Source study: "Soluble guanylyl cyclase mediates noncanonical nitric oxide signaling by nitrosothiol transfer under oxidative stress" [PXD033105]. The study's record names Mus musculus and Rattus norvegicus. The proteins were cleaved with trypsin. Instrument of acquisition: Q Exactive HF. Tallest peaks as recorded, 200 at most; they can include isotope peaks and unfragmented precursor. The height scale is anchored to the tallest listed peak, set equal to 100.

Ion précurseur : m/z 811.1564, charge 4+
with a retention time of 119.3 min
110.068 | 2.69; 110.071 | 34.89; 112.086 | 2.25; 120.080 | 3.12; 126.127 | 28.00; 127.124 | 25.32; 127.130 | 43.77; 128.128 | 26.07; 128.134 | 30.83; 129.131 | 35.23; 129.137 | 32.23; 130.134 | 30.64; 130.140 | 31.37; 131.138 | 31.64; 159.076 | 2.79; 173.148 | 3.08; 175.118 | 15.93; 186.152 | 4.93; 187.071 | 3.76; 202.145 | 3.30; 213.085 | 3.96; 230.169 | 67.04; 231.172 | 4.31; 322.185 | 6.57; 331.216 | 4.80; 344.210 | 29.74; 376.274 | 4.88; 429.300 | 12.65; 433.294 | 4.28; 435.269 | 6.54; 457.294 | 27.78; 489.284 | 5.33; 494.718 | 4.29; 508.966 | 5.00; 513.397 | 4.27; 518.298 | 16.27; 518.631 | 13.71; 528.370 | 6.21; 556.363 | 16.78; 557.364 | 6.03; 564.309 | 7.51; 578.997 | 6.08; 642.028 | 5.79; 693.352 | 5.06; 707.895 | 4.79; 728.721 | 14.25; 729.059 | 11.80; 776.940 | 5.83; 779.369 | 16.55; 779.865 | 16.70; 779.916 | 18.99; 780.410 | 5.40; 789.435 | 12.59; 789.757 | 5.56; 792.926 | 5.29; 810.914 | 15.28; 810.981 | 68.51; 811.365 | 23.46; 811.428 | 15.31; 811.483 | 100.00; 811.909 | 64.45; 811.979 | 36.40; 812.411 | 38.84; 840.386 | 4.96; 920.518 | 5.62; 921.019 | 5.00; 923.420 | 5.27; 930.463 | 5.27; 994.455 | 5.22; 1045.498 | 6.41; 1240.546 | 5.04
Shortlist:
  [+229.1629]-NLVHSGATK[+229.1629]GEISSTQDAM[+15.9949]M[+15.9949]EEIFR, 99%
Mods: a TMT 6/10/11-plex tag on the N-terminus, a TMT 6/10/11-plex tag on K9, oxidation on M19 and oxidation on M20 | Formula: C131[13C]8H227N35[15N]2O47S2 | Monoisotopic mass: 3240.6161 Da | Error: -6.0 ppm | Neutral mass: 3240.596 Da | Residues the ladder does not order: H4-E11, I12-S14, T15-D17, A18-M19
Fragment ions:
  110.07 Imm-H
  112.09 Imm-R-NH3
  120.08 Imm-F
  126.13 reporter ion
  127.12 reporter ion
  127.13 reporter ion
  128.13 reporter ion
  128.13 reporter ion
  129.13 reporter ion
  129.14 reporter ion
  130.13 reporter ion
  130.14 reporter ion
  131.14 reporter ion
  159.08 internal GE-CO
  175.12 y1
  187.07 internal GE
  230.17 whole tag
  231.17 whole tag 13C
  322.19 y2
  344.21 b1
  429.30 a2
  435.27 y3
  457.29 b2
  518.30 b11^3
  518.63 b11^3 13C
  528.37 a3
  556.36 b3
  557.36 b3 13C
  564.31 y4
  693.35 y5
  728.72 b17^3
  729.06 b17^3 13C
  776.94 b11^2
  840.39 y6
  920.52 b14^2
  921.02 b14^2 13C
  923.42 y7-CH4SO
  994.46 y8-CH4SO